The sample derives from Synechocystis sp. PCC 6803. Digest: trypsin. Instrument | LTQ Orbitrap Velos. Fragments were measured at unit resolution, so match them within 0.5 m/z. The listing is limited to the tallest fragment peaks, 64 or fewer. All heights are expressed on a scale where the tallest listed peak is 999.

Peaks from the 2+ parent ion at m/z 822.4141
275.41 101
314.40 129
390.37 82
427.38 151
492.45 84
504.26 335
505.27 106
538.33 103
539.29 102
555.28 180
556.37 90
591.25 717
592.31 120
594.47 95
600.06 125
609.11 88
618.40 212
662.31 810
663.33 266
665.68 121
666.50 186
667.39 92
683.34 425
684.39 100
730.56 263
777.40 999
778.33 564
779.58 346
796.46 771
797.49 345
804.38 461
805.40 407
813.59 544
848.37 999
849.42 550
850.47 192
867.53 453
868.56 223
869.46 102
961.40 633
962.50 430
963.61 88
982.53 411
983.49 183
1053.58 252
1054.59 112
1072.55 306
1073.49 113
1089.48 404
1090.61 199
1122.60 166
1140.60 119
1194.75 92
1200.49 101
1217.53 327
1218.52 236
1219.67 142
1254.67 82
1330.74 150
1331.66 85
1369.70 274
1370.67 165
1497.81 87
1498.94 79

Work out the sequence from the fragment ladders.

The neutral mass calculated from the precursor m/z 822.4141 and charge 2+ is 1642.814 Da.

For the y series, read from the C-terminus and start from water plus a proton (19.018):
y(n) 504.26: +485.24 = residues left unassigned
y(n) 591.25: +86.99 = S
y(n) 662.31: +71.06 = A
y(n) 777.40: +115.09 = D
y(n) 848.37: +70.97 = A
y(n) 961.40: +113.03 = L/I
y(n) 1089.48: +128.08 = K/Q
y(n) 1217.53: +128.05 = K/Q
y(n) 1330.74: +113.21 = L/I
From the last y ion to the whole peptide (MH+): 313.08 = residues left unassigned

Reading the b ions from the N-terminus, with a proton (1.007) as the start:
b(n) 427.38: +426.37 = residues left unassigned
b(n) 555.28: +127.90 = K/Q
b(n) 683.34: +128.06 = K/Q
b(n) 796.46: +113.12 = L/I
b(n) 867.53: +71.07 = A
b(n) 982.53: +115.00 = D
b(n) 1053.58: +71.05 = A
b(n) 1140.60: +87.02 = S
b(n) 1254.67: +114.07 = N
b(n) 1369.70: +115.03 = D
b(n) 1497.81: +128.11 = K/Q
MH+ - H2O - last b ion: 128.00 = K/Q

So far the sequence reads {313.08}L(K/Q)(K/Q)LADASND(K/Q)(K/Q), with masses in place of the unread parts. I and L are not distinguished.

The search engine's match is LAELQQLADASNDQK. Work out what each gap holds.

Gap 313.08 -> LAE (313.164)
Calculated mass 1642.816 Da; observed 1642.814 Da.

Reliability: 0.99
Fragment ions: y4 (504.26), y5 +S (591.25), y6 +A (662.31), y7 +D (777.40), y8 +A (848.37), y9 +L (961.40), y10 +Q (1089.48), y11 +Q (1217.53), y12 +L (1330.74), y13(2+) +E (730.56), b4 (427.38), b5 +Q (555.28), b6 +Q (683.34), b7 +L (796.46), b8 +A (867.53), b9 +D (982.53), b10 +A (1053.58), b11 +S (1140.60), b12 +N (1254.67), b13 +D (1369.70), b14 +Q (1497.81), b5-17 (538.33), b11-18 (1122.60), precursor-18(2+) (813.59), y4 M+1 (505.27), y5 M+1 (592.31), y6 M+1 (663.33), b6 M+1 (684.39), y7 M+1 (778.33), b7 M+1 (797.49), y8 M+1 (849.42), b8 M+1 (868.56), y9 M+1 (962.50), b9 M+1 (983.49), b10 M+1 (1054.59), y10 M+1 (1090.61), y11 M+1 (1218.52), y12 M+1 (1331.66), b13 M+1 (1370.67), b14 M+1 (1498.94)